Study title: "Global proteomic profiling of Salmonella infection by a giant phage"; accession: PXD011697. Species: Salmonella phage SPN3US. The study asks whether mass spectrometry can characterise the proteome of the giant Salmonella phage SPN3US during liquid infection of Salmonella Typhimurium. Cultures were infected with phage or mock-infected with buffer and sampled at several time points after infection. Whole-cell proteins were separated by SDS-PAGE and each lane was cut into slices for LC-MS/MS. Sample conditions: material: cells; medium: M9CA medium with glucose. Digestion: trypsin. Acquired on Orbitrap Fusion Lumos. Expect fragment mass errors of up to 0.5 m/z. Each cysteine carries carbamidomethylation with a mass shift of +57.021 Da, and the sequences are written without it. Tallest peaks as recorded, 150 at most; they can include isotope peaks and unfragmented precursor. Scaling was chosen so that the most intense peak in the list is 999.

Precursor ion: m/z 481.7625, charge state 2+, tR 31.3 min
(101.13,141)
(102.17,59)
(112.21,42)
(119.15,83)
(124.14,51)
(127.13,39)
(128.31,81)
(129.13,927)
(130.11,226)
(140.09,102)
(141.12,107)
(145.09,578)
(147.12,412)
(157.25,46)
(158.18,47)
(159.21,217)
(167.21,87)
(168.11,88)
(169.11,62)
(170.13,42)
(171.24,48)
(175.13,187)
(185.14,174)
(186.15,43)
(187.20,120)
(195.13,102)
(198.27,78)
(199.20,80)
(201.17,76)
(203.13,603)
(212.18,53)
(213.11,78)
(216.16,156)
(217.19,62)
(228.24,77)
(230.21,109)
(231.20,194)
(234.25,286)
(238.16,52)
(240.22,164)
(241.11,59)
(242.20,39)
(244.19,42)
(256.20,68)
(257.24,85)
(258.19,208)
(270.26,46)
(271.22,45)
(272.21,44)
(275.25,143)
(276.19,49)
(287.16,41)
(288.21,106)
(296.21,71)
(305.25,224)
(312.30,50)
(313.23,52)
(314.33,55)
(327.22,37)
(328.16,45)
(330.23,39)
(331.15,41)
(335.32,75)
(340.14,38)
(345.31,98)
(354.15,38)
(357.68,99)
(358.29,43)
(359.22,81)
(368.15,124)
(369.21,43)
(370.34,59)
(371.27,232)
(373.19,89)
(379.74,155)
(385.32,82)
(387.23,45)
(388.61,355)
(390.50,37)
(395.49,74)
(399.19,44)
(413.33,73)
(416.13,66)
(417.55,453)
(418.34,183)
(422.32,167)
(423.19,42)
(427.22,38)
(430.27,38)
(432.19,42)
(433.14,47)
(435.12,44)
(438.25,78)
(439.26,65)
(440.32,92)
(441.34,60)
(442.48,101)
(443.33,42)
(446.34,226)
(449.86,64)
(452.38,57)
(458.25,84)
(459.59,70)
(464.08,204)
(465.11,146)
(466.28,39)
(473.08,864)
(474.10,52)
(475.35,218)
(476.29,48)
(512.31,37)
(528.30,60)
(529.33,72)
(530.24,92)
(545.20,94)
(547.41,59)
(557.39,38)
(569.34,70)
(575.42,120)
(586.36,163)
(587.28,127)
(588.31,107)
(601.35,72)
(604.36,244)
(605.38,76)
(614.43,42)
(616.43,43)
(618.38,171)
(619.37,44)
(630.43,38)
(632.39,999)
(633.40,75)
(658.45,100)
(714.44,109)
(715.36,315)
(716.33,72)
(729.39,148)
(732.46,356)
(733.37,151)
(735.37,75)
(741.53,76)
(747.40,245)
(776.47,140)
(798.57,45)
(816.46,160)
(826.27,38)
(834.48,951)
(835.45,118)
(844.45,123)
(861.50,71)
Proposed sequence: KSEAEIASK
Probability: 99%
PTMs: none
Theoretical neutral mass: 961.5080 Da
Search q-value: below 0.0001
Observed mass: 961.510 Da
Residues whose order the peaks leave open: none
Assigned peaks: a1 (101.13), y1-H2O (129.13), y1 (147.12), b2-H2O (198.27), b2-NH3 (199.20), b2 (216.16), y2 (234.25), y3-NH3 (288.21), y3 (305.25), b3-H2O (327.22), b3-NH3 (328.16), b3 (345.31), y4 (418.34), precursor-H2O²⁺ (473.08), b5-NH3 (528.30), y5-H2O (529.33), y5 (547.41), y6-NH3 (601.35), y6 (618.38), y6 13C (619.37), b6 (658.45), b7 (729.39), y7 (747.40), b8 (816.46), y8 (834.48), y8 13C (835.45)